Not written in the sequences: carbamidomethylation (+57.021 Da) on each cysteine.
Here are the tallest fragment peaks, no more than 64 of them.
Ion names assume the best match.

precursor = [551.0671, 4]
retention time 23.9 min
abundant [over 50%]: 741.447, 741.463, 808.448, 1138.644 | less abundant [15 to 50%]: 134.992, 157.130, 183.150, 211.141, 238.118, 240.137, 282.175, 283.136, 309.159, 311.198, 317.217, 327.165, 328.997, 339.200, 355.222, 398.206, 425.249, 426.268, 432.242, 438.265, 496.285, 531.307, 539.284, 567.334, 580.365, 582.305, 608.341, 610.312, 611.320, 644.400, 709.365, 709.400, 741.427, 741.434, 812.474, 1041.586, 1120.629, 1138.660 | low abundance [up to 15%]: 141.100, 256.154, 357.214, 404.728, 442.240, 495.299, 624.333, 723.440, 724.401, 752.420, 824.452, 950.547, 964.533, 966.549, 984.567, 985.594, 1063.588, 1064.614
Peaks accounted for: 157.13 is a2; 183.15 is int(PL-CO); 211.14 is int(PL); 240.14 is int(PAA); 282.18 is int(APL); 317.22 is y3; 327.17 is int(PGTA); 339.20 is int(PAAV); 398.21 is int(PGTAA); 432.24 is y4; 438.27 is int(PAAVV); 531.31 is y5; 539.28 is b6; 610.31 is b7; 644.40 is y6; 709.40 is b8; 723.44 is y7-H2O; 724.40 is y7-NH3; 741.45 is y7; 808.45 is b9; 812.47 is y8; 964.53 is b11; 966.55 is y10-H2O; 984.57 is y10; 1041.59 is y11; 1063.59 is b12; 1120.63 is y12-H2O; 1138.64 is y12
Putative IDs:
  ALGEPAAVVVGVPGTAAPLVDGLK (confidence 0.99)
Precursor mass error: -3.4 ppm
Matched intensity: 55%
Backbone bonds with an ion: 14 of 23
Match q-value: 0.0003
Measured neutral mass: 2200.239 Da

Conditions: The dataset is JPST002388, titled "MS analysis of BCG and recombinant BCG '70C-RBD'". Sauton medium cultures; culture filtrate and cell lysate separated by SDS-PAGE; 40 and 60 kDa bands excised, reduced, alkylated, in-gel trypsin digestion; nanoLC on TripleTOF 5600+ in data-dependent mode. Conditions of this sample: organism: Mycobacterium bovis BCG; medium: Sauton medium; extract: SDS-PAGE gel band, in-gel trypsin digest. Proteolysis: trypsin. Which instrument? TripleTOF 5600.